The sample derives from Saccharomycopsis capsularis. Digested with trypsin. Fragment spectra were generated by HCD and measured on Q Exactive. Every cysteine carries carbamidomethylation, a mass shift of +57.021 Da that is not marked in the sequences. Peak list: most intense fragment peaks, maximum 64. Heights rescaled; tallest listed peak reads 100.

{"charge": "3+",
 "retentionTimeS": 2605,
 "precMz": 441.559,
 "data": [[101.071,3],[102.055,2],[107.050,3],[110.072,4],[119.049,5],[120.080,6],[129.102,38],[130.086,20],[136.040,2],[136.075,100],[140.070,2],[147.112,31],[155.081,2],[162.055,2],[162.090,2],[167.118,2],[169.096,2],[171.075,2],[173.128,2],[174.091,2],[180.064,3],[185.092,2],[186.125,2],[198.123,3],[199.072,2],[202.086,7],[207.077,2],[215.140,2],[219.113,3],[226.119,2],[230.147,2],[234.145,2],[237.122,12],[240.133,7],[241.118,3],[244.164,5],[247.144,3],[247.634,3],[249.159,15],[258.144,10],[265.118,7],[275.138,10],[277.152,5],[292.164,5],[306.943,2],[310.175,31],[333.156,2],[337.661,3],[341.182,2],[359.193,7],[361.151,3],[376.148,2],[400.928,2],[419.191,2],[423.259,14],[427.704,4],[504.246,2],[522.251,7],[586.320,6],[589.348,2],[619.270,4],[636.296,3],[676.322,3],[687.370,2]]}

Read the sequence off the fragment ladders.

The precursor sits at m/z 441.559 with charge 3+, so the neutral mass is 1321.655 Da.

y series, C-terminal end first, starting from the mass of water plus a proton (19.018):
y1 147.112: +128.094 = K
y2 310.175: +163.063 = Y
y3 423.259: +113.084 = L/I
y4 586.320: +163.061 = Y
y5 687.370: +101.050 = T
Difference between MH+ and the last y ion: 635.29 = a gap (residues unknown)

b fragments, read from the N-terminus, starting with one proton (1.007):
b2 258.144: +257.137 = a gap that may be E + K, or R + T (this step gives no order)
b3 359.193: +101.049 = T
b4 522.251: +163.058 = Y
b5 636.296: +114.045 = N

Together the steps give [257.137]TYNTYLYK, with each open stretch written as its mass. L is written for L/I.

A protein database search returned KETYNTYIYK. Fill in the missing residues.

- KE: calculated 257.138, observed 257.137
Peptide mass: 1321.655 Da (calculated).

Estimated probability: 0.99
Fragment assignments: 147.11 = y1 | 310.18 = y2 | 423.26 = y3 | 586.32 = y4 | 687.37 = y5 | 258.14 = b2 | 359.19 = b3 | 522.25 = b4 | 636.30 = b5 | 129.10 = y1-H2O | 130.09 = y1-NH3 | 292.16 = y2-H2O | 240.13 = b2-H2O | 241.12 = b2-NH3 | 341.18 = b3-H2O | 504.25 = b4-H2O | 619.27 = b5-NH3 | 230.15 = a2 | 237.12 = TY-CO internal | 249.16 = YI-CO internal | 265.12 = TY internal | 277.15 = YI internal | 102.06 = imm. E | 136.08 = imm. Y